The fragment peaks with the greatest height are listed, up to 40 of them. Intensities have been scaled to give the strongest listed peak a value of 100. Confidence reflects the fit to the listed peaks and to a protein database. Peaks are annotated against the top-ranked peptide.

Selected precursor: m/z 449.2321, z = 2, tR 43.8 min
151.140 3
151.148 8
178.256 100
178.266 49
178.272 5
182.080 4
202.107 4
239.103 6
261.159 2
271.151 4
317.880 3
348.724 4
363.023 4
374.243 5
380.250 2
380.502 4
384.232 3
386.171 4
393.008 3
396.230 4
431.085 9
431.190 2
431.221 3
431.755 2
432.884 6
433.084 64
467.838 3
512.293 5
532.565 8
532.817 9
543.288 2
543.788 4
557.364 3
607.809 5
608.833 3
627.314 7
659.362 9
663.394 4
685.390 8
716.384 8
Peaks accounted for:
182.08,y1 +Y
239.10,y2 +G
386.17,y3 +F
627.31,y6 +IGA
271.15,b2 +NR
384.23,b3 +I
512.29,b5 +GA
659.36,b6 +F
716.38,b7 +G
Candidate: NRIGAFGY (0.90)
Molecular formula: C41H60N12O11
Intensity explained: 13%
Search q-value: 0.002
Organism: Homo sapiens
Observed mass: 896.450 Da

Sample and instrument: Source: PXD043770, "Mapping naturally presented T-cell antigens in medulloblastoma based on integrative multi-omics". Organism: Homo sapiens. Recorded for this sample: material: brain tumor tissue; clinical group: medulloblastoma; extract: HLA class I immunoprecipitation (W6/32). No protease was used to prepare these peptides. The measurements used Orbitrap Fusion Lumos as the mass spectrometer and CID for fragmentation.